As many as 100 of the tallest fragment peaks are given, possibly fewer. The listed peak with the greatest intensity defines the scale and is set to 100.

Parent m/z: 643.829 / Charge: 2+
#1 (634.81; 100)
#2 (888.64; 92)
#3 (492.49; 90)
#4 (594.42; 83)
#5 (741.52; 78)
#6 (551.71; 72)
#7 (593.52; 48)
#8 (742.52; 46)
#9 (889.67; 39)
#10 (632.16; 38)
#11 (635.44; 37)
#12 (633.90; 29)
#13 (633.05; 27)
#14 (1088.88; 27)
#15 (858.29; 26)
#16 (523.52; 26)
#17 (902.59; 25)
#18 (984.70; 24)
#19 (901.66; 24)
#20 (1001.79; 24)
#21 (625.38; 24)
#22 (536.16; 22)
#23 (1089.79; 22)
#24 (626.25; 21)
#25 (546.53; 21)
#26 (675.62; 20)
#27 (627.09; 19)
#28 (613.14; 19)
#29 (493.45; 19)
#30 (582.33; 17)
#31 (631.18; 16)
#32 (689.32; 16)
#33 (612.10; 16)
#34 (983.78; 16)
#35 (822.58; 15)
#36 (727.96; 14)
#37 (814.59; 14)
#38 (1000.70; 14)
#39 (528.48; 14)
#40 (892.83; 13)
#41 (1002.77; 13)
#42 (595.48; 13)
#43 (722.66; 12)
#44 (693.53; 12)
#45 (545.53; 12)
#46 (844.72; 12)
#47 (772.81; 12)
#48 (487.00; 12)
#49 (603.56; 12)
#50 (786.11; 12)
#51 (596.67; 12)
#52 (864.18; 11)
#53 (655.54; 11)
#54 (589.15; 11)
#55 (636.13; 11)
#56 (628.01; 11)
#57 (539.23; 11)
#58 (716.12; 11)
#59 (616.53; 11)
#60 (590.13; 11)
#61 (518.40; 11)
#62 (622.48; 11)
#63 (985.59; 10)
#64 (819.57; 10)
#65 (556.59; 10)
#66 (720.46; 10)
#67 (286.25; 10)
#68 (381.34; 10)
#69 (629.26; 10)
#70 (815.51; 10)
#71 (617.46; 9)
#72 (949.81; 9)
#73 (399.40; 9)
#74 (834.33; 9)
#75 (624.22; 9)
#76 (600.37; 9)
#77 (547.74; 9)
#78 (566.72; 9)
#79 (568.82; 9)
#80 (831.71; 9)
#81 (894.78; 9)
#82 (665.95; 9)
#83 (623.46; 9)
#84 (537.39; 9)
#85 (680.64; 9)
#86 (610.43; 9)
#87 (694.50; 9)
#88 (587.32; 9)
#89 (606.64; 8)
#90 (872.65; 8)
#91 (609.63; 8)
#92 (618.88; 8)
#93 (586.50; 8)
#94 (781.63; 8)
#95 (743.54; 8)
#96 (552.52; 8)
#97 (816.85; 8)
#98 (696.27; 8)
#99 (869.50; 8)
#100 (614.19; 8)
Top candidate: TPSLFFGQAYR
Conf.: 99%
Mods: none; Molecular formula: C61H87N15O16; Bonds covered: 7 of 10; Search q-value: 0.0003; Precursor neutral mass: 1285.643 Da; Order not fixed by the main ion series: G7-A9, Y10-R11
What each peak is: 634.81 [prec-H2O 2+], 888.64 [y7], 594.42 [y5], 741.52 [y6], 593.52 [y10 2+], 742.52 [y6 M+1], 889.67 [y7 M+1], 1088.88 [y9], 1001.79 [y8], 1089.79 [y9 M+1], 546.53 [b5], 675.62 [b6-H2O], 528.48 [b5-H2O], 1002.77 [y8 M+1], 595.48 [y5 M+1], 693.53 [b6], 286.25 [b3], 381.34 [b4-H2O], 949.81 [b9], 399.40 [b4]

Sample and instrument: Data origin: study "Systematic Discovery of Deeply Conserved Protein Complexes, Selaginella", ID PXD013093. The sample comes from Selaginella moellendorffii. Experimental condition: run type: fraction series; material: green tissue; extract: native protein extract, size exclusion chromatography; fraction: SEC fraction 06. Protease for the digest: trypsin. The measurements were made on Orbitrap Fusion Lumos. Expect fragment mass errors of up to 0.5 m/z.